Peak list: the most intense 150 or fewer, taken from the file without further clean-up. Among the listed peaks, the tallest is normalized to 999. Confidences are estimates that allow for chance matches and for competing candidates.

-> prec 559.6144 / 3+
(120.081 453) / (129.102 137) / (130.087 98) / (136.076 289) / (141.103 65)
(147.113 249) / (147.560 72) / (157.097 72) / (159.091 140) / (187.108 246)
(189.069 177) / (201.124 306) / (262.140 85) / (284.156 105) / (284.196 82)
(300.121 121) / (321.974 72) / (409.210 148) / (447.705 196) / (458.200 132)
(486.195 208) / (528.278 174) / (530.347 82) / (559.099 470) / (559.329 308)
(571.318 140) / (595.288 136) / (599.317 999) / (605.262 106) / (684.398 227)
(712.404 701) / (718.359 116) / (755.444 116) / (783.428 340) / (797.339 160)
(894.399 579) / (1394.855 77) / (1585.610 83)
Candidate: REEIALAPSDWFDK (confident)
Elemental formula: C76H113N19O24
Theoretical neutral mass: 1675.8206 Da
Cleavages seen: 9 of 13
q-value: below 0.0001
Protein's organism: Bacillus subtilis
Stretches of unproven order: R1-I4, S9-D10
Peak labels:
| m/z | ion |
|---|---|
| 120.081 | Imm-F |
| 129.102 | y1-H2O |
| 130.087 | y1-NH3 |
| 147.113 | y1 |
| 159.091 | Imm-W |
| 262.140 | y2 |
| 300.121 | int(PSD) |
| 409.210 | y3 |
| 447.705 | y7²⁺ |
| 528.278 | b4 |
| 571.318 | a5 |
| 595.288 | y4 |
| 599.317 | b5 |
| 712.404 | b6 |
| 755.444 | a7 |
| 783.428 | b7 |
| 797.339 | y6 |
| 894.399 | y7 |

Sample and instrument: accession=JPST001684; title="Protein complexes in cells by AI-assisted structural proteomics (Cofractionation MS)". Taxonomy: Bacillus subtilis subsp. subtilis str. 168. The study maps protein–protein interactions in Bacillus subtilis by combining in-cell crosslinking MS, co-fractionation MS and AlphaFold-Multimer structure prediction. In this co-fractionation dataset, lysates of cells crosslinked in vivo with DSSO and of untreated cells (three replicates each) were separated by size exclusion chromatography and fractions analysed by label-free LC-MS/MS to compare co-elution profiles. Experimental condition: strain: 168. Digestion protease: trypsin. Spectra were acquired on Q Exactive.